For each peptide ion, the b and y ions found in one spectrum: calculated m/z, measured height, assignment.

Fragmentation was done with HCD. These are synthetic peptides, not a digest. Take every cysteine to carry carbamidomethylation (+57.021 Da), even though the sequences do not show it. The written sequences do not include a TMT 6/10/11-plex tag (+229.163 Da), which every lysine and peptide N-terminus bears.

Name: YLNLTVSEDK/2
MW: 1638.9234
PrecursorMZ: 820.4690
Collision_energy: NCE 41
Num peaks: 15
376.276 769 y1
393.234 999 b1
491.303 190 y2
506.318 440 b2
620.361 869 b3
707.377 320 y4
733.445 290 b4
806.446 150 y5
834.492 260 b5
907.493 160 y6
933.561 60 b6
1020.577 90 y7
1134.620 60 y8
1247.704 50 y9
1264.662 50 b9

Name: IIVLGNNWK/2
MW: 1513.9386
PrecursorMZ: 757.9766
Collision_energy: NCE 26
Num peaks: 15
343.254 629 b1
376.276 250 y1
456.338 599 b2
555.407 689 b3
562.355 150 y2
668.491 709 b4
676.398 120 y3
725.512 150 b5
790.441 250 y4
847.462 999 y5
953.598 200 b7
960.546 669 y6
1059.615 739 y7
1139.677 190 b8
1172.699 889 y8

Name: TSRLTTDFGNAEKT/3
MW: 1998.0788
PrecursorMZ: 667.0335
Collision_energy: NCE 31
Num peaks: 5
477.323 143 y2
502.782 999 b7(2+)
606.366 71 y3
661.849 71 b10(2+)
995.536 143 y7

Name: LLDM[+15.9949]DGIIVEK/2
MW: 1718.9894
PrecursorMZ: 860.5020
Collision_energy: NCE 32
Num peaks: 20
343.254 589 b1
376.276 649 y1
456.338 360 b2
505.318 420 y2
571.365 999 b3
604.387 430 y3
717.471 360 y4
718.401 20 b4
830.555 50 y5
833.428 270 b5
887.576 699 y6
890.449 50 b6
1002.603 120 y7
1003.533 130 b7
1116.617 80 b8
1149.639 120 y8
1215.686 60 b9
1264.666 60 y9
1344.728 70 b10
1377.750 60 y10

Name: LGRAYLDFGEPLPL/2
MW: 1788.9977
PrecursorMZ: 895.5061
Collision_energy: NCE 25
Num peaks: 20
229.155 799 y2
342.239 10 y3
343.254 20 b1
439.292 110 y4
509.798 140 b7(2+)
583.332 20 b8(2+)
611.843 10 b9(2+)
676.364 270 b10(2+)
724.383 10 y13(2+)
724.890 260 b11(2+)
772.424 70 y7
781.432 999 b12(2+)
790.477 10 b5
829.959 50 b13(2+)
903.561 20 b6
1018.588 110 b7
1165.657 20 b8
1222.678 10 b9
1351.721 150 b10
1561.858 160 b12